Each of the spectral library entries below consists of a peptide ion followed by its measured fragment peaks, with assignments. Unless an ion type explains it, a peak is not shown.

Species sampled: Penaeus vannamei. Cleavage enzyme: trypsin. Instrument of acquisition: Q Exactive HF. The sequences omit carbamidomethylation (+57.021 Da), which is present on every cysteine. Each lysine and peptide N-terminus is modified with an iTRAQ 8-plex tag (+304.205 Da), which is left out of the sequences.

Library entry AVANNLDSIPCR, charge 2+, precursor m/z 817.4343
175.119:29 y1
258.090:7 int. PC
318.123:6 y2-NH3
348.252:9 a1
376.247:100 b1
415.175:38 y3-NH3
432.202:44 y3
447.320:11 a2
475.316:38 b2
545.282:6 y4
546.355:13 b3
632.318:81 y5
660.395:8 b4
747.344:9 y6
774.444:10 b5
808.925:11 precursor-NH3^2
860.428:6 y7
974.474:6 y8
1002.551:17 b7
1088.517:15 y9
1159.551:29 y10
1202.659:5 b9
1258.623:32 y11
Assignment confidence: secure, 99%

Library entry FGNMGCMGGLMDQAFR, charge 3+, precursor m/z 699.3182
104.053:100 imm(M)
133.043:44 imm(C(cam))
175.119:91 y1
322.188:17 y2
393.223:18 y3
424.280:51 a1
452.275:43 b1
504.258:19 y4-NH3
521.283:74 y4
623.340:98 b3
636.310:55 y5
754.382:31 b4
767.350:79 y6
811.401:55 b5
880.425:52 y7
937.456:39 y8
943.437:16 a6
971.433:50 b6
994.480:96 y9
1125.518:31 y10
1216.518:21 b9
Assignment confidence: secure, 99%